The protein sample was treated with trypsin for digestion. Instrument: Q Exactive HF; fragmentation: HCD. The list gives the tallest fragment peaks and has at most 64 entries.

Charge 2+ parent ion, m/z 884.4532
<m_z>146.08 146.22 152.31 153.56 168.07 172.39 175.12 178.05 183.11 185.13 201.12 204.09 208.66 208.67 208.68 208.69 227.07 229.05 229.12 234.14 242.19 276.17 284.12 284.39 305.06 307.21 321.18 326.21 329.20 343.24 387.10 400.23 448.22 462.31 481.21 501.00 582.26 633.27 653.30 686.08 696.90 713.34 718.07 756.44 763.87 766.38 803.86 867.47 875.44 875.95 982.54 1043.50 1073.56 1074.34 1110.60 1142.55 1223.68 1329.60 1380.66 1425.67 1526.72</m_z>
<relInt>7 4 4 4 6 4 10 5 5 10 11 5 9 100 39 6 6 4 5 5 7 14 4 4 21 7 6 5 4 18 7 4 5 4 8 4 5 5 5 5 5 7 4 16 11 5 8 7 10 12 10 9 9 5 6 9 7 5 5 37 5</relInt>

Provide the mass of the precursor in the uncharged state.
Computed: 1766.892 Da. Method: (m/z − 1.00728) × 2.

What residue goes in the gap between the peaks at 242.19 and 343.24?
For a gap of 101.05, the match is threonine (T), with residue mass 101.05.

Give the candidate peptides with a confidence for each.
KLTPGEVYNLATC[+57.0215]SSK
Posterior probability: 0.99
Alternatives: none found

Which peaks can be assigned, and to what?
1425.67 y13
343.24 b3
875.95 prec-NH3^2
763.87 y14^2
875.44 prec-H2O^2
1142.55 y10
1043.50 y9
481.21 y4
713.34 y13^2
242.19 b2
321.18 y3
582.26 y5
234.14 y2
653.30 y6
326.21 b3-NH3
766.38 y7
1526.72 y14
284.12 internal PGE

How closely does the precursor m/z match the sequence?
Computed m/z 884.4509, giving +2.6 ppm error.